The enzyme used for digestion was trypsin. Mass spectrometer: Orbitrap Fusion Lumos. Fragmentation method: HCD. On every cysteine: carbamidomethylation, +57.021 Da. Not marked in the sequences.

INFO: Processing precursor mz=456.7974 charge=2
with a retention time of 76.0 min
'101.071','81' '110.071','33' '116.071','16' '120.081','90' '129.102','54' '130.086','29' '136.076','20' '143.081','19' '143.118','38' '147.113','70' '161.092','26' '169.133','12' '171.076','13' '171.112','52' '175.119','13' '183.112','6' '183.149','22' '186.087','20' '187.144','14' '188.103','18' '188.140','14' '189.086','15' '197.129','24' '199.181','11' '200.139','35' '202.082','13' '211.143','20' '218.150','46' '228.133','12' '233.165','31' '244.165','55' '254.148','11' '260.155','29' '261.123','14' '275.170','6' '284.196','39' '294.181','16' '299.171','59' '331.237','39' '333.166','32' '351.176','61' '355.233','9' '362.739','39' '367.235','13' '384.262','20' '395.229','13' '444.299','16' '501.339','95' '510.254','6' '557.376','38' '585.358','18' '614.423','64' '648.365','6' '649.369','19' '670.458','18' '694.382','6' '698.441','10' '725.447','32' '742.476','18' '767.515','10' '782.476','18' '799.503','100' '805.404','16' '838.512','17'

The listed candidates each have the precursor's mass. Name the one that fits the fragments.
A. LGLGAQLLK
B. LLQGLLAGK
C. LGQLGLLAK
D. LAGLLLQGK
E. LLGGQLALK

C, LGQLGLLAK. Matched b and y ion counts: 6 for A, 5 for B, 9 for C, 3 for D and 4 for E.

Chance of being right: 99%
Assigned peaks:
mz,ion
799.503,y(8)
501.339,y(5)
101.071,imm(Q)
147.113,y(1)
614.423,y(6)
299.171,b(3)
129.102,y(1)-H2O
171.112,b(2)
218.150,y(2)
331.237,y(3)
284.196,LGL internal
143.118,a(2)
200.139,y(2)-H2O
130.086,y(1)-NH3
782.476,y(8)-NH3
742.476,y(7)
395.229,b(4)-NH3
355.233,GLLA internal